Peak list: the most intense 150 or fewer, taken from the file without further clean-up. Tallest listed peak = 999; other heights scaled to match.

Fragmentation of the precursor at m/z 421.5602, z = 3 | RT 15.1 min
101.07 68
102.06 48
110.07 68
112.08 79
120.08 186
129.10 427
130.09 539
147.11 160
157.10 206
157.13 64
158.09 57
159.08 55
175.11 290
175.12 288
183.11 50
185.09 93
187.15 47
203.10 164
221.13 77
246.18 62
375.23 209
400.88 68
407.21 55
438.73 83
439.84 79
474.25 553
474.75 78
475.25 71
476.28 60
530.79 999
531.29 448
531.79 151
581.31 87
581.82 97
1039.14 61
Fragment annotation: 175.12 y1; 375.23 y3; 438.73 y7^2; 474.25 y8^2; 530.79 y9^2; 581.31 y10^2; 203.10 b2; 158.09 y1-NH3; 185.09 b2-H2O; 175.11 a2; 102.06 immonium E; 474.75 y8^2 iso1; 475.25 y8^2 iso2; 531.29 y9^2 iso1; 531.79 y9^2 iso2; 581.82 y10^2 iso1
Peptide matches:
  TTLATREDSLR, 0.99
Monoisotopic mass: 1261.6626 Da; Precursor error: -3.1 ppm; Explained intensity: 61%; Protein match: Outer membrane efflux protein (CCNA_00849, A0A0H3C7Y7); Order not fixed by the main ion series: T5-D8, S9-L10

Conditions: Sample: Caulobacter vibrioides. Sample details: strain: NA1000 derivative; material: cells; extract: anti-FLAG co-immunoprecipitation after formaldehyde crosslinking. Proteolytic enzyme: trypsin. MS2 spectra: HCD, acquired on Q Exactive Plus.